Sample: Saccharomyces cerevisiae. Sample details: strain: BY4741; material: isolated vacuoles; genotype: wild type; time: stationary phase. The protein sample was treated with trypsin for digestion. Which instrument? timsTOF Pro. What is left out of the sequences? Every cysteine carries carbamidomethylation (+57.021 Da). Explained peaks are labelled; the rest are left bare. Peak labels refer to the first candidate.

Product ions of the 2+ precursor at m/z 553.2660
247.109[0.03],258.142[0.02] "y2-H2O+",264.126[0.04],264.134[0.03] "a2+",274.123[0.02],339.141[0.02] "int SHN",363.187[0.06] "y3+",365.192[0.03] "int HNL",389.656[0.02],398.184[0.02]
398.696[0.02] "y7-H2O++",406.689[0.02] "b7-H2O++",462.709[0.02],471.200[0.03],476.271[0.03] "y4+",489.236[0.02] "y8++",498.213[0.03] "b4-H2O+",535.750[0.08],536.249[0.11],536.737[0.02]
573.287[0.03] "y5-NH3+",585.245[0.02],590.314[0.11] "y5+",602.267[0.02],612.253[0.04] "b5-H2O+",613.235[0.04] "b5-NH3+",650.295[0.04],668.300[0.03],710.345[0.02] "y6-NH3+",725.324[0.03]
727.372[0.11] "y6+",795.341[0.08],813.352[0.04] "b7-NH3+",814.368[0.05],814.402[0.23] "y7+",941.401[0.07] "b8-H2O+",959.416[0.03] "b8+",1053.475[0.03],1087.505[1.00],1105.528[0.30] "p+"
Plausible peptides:
* QYSHNLSEK	0.99
Formula: C47H72N14O17 | Calculated monoisotopic mass: 1104.5200 Da | Precursor mass error: -2.3 ppm | Explained intensity: 43% | Protein: Vacuolar protein sorting-associated protein 30 (VPS30, Q02948) | Protein positions: 229-237 | Protein's organism: Saccharomyces cerevisiae | Neutral mass: 1104.517 Da | Order taken from the database: S7-E8